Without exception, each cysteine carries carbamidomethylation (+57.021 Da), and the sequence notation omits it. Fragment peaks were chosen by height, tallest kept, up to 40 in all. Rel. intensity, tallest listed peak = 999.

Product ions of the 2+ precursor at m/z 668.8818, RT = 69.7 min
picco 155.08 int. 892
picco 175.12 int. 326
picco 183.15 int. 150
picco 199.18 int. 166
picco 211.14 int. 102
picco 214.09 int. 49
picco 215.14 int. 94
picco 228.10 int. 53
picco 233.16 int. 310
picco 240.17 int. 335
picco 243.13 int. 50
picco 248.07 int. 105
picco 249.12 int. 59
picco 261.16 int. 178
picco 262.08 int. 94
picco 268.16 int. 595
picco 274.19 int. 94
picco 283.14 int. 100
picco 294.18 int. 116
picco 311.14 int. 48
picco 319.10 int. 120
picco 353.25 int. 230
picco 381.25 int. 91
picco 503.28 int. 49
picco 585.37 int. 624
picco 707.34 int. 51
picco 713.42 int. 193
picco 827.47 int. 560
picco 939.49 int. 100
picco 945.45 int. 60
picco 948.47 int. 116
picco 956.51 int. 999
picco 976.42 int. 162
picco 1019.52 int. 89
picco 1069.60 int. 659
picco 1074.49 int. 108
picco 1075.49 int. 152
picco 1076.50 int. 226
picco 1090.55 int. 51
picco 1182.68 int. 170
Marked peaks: y1 +R (175.12), y2 +V (274.19), y5 +PTI (585.37), y6 +Q (713.42), y7 +N (827.47), y8 +E (956.51), y9 +I (1069.60), y10 +I (1182.68), b2 +GP (155.08), b3 +I (268.16), b4 +I (381.25), y8-NH3 (939.49), a3 (240.17), a4 (353.25), int PI-CO (183.15), int PI (211.14), int TI (215.14), int IE (243.13)
Suggested sequence: GPIIENQPTIVR (99%)
Mods: none
Elemental formula: C59H101N17O18
Calculated monoisotopic mass: 1335.7510 Da
Mass error: -1.5 ppm
Share of listed intensity explained: 72%
Bond coverage: 8 of 11
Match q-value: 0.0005

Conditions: Protease: trypsin. These are HCD spectra acquired on Q Exactive.